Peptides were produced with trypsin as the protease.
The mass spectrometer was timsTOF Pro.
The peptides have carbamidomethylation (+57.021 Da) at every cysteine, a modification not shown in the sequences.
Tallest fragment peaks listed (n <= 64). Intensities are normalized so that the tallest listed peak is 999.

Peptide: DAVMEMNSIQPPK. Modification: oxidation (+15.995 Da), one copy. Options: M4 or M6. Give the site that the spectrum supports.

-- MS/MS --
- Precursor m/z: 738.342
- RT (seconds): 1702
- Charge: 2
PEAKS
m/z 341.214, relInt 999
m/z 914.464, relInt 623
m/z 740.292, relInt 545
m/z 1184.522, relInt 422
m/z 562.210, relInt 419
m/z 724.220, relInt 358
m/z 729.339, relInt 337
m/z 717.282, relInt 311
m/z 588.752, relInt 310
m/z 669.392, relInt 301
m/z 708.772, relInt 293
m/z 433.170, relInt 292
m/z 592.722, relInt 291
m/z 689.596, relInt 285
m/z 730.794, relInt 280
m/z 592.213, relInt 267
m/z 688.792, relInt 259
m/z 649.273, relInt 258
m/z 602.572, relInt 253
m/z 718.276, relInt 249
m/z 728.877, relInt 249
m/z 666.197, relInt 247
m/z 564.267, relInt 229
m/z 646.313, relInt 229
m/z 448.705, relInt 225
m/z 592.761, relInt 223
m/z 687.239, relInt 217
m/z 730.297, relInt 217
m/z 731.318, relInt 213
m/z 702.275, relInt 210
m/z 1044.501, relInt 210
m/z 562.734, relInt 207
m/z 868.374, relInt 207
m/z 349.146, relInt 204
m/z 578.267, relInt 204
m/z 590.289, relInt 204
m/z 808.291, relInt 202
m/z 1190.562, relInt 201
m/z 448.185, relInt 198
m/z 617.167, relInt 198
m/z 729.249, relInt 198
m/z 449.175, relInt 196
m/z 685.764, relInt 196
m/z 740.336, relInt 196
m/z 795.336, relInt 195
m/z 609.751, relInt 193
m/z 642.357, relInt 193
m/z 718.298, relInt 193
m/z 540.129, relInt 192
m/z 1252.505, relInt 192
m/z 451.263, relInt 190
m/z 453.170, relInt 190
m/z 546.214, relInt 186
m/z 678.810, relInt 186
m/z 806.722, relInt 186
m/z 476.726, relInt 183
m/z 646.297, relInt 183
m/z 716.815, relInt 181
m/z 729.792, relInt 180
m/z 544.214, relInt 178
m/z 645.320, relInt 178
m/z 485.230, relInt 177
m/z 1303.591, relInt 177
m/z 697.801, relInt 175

Result: site M4, DAVM[Oxidation]EMNSIQPPK. Placement on M4 fits b4 at 433.170, b5 at 562.210 and y8 at 914.464; placement on M6 does not.

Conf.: confident
Peak identities: 341.214: y3; 433.170: b4; 451.263: y4-H2O; 562.210: b5; 669.392: y6; 729.339: parent-H2O++; 914.464: y8